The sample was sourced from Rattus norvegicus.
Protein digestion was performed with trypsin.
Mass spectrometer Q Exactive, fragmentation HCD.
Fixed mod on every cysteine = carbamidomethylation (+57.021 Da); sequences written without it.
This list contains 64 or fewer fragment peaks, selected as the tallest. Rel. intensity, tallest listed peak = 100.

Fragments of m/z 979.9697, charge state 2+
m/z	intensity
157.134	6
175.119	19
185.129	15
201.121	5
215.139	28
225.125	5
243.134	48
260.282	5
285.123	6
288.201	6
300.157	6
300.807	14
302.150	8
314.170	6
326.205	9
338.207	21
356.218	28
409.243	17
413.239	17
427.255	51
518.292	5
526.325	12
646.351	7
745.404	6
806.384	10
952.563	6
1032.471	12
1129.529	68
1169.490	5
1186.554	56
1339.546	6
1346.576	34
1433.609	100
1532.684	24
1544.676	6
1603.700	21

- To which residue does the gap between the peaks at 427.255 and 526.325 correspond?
  A residue mass of 99.068, that of valine (V), matches the observed gap of 99.070.

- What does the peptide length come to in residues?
  Peptide length = 17 residues.

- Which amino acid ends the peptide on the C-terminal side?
  R (arginine).

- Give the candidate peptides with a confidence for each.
  1) EIIAVSCGPPQ[Deamidated]CQETIR 95%

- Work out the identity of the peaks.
  175.12 [y1] | 288.20 [y2] | 518.29 [y4] | 646.35 [y5] | 806.38 [y6] | 1032.47 [y8] | 1129.53 [y9] | 1186.55 [y10] | 1346.58 [y11] | 1433.61 [y12] | 1532.68 [y13] | 1603.70 [y14] | 243.13 [b2] | 356.22 [b3] | 427.26 [b4] | 526.33 [b5] | 225.13 [b2-H2O] | 338.21 [b3-H2O] | 409.24 [b4-H2O] | 215.14 [a2] | 157.13 [int IA-CO] | 185.13 [int IA]